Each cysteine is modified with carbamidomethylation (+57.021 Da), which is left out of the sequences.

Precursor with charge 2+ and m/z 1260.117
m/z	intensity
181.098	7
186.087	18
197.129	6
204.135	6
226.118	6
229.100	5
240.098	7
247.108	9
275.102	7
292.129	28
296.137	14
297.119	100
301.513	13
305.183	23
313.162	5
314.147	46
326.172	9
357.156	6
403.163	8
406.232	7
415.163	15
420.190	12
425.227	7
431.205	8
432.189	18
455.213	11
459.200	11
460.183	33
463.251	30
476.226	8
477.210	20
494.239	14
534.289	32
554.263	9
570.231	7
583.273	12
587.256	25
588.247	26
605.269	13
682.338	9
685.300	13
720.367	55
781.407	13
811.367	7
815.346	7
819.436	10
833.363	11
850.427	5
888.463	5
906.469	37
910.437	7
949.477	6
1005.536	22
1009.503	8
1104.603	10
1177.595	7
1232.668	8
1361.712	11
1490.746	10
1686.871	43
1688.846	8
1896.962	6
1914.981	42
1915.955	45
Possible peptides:
#1 QGQYQPMPVEEQVVSVWAGTTGK [99%]
Elemental formula: C111H171N29O36S
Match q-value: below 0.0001
Protein: ATP synthase subunit alpha (atpA, A0ABY6IC07)
Taxon: Streptomyces peucetius
Measured neutral mass: 2518.219 Da
Fragment matches: 297.12 [b3-NH3] | 720.37 [y7] | 314.15 [b3] | 1686.87 [y16] | 1914.98 [y18] | 906.47 [y9] | 460.18 [b4-NH3] | 534.29 [y6] | 463.25 [y5] | 292.13 [QY internal] | 588.25 [b5-NH3] | 587.26 [b5-H2O] | 305.18 [y3] | 1005.54 [y10] | 477.21 [b4] | 186.09 [b2] | 296.14 [b3-H2O] | 605.27 [b5] | 685.30 [b6-NH3] | 420.19 [QYQ internal] | 583.27 [PVEEQ internal] | 455.21 [PVEE internal] | 1361.71 [y13] | 459.20 [b4-H2O] | 833.36 [b7] | 1490.75 [y14] | 1104.60 [y11] | 819.44 [y8] | 682.34 [PVEEQV internal] | 554.26 [PMPVE internal] | 326.17 [PVE internal] | 1232.67 [y12] | 815.35 [b7-H2O] | 406.23 [y4] | 949.48 [y18-NH3++] | 197.13 [PV internal] | 204.14 [y2] | 1896.96 [y18-H2O] | 226.12 [QP internal] | 229.10 [PM internal] | 888.46 [y9-H2O]

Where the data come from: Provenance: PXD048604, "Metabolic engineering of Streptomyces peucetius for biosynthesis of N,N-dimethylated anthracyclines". The sample was sourced from Streptomyces peucetius subsp. caesius. Digest: trypsin. Instrument = Q Exactive HF; fragmentation = HCD.